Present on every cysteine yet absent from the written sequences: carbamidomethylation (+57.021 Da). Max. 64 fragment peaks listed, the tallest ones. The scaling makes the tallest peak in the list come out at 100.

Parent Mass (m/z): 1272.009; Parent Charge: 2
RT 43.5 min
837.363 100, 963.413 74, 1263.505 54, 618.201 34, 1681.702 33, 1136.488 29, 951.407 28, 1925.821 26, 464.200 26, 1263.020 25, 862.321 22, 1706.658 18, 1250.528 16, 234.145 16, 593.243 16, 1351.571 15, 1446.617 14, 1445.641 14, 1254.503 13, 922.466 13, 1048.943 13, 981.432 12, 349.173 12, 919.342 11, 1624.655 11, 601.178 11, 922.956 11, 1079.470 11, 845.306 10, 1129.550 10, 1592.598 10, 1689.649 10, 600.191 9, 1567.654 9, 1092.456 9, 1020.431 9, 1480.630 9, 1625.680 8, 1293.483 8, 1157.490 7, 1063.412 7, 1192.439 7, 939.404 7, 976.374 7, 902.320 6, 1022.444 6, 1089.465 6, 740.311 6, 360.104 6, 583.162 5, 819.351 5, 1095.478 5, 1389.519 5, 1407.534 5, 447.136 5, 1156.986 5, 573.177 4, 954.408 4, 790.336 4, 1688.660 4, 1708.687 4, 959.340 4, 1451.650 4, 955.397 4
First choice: DDESGNPFGGSETNGGANPFEDDSK - very strong
Modified residues: none | Chemical formula: C103H147N29O47 | Calculated monoisotopic mass: 2542.0004 Da | Bond coverage: 21 of 24 | Organism: Homo sapiens | Neutral mass: 2542.003 Da
Peak labels: [(234.145, "y2"), (349.173, "y3"), (360.104, "b3"), (447.136, "b4"), (464.200, "y4"), (593.243, "y5"), (600.191, "b6-H2O"), (601.178, "b6-NH3"), (618.201, "b6"), (740.311, "y6"), (819.351, "y7-H2O"), (837.363, "y7"), (845.306, "b8-NH3"), (862.321, "b8"), (902.320, "b9-NH3"), (919.342, "b9"), (951.407, "y8"), (954.408, "y19-H2O++"), (959.340, "b10-NH3"), (963.413, "y19++"), (976.374, "b10"), (1020.431, "y20++"), (1022.444, "y9"), (1048.943, "y21++"), (1079.470, "y10"), (1092.456, "y22++"), (1136.488, "y11"), (1156.986, "y23++"), (1157.490, "y23++ M+1"), (1192.439, "b12"), (1250.528, "y12"), (1263.505, "parent-NH3++"), (1293.483, "b13"), (1351.571, "y13"), (1389.519, "b14-H2O"), (1407.534, "b14"), (1480.630, "y14"), (1567.654, "y15"), (1592.598, "b17"), (1681.702, "y17"), (1688.660, "b18-H2O"), (1706.658, "b18"), (1925.821, "y19")]

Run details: Source species: Homo sapiens. Fragmentation | HCD.